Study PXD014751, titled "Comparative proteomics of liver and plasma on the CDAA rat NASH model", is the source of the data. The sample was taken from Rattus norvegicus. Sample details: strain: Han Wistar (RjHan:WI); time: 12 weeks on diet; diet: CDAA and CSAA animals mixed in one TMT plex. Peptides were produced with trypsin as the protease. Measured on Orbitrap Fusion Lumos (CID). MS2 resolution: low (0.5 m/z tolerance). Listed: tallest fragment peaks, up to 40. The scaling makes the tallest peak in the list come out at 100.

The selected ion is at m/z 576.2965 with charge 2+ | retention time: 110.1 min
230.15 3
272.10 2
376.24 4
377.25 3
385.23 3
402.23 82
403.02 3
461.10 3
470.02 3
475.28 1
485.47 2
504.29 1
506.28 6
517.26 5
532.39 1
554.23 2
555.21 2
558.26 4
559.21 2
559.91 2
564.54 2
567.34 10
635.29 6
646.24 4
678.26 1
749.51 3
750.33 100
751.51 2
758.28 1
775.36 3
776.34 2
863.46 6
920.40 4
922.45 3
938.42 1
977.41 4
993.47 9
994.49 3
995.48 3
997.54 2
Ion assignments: {"y4": 402.23, "y5 +D": 517.26, "y6 +E": 646.24, "y7 +E": 775.36, "b1 +(tmt)-F": 377.25, "b2 +E": 506.28, "b3 +E": 635.29, "b4 +D": 750.33, "b5 +I": 863.46, "b6 +G": 920.40, "b7 +G": 977.41, "y3-NH3": 272.10, "y4-NH3": 385.23, "precursor-H2O++": 567.34, "b4 13C": 751.51, "y7 13C": 776.34}
Matches: {"(tmt)-FEEDIGGR": 0.99}
Mods: a TMT 6/10/11-plex tag on the N-terminus; Elemental formula: C47[13C]4H79N12[15N]O17; Error: -3.2 ppm; From protein: Glycerol-3-phosphate dehydrogenase [NAD(+)], cytoplasmic (Gpd1, O35077); Location: 41-48; Organism: Rattus norvegicus; Order not shown by the fragments: none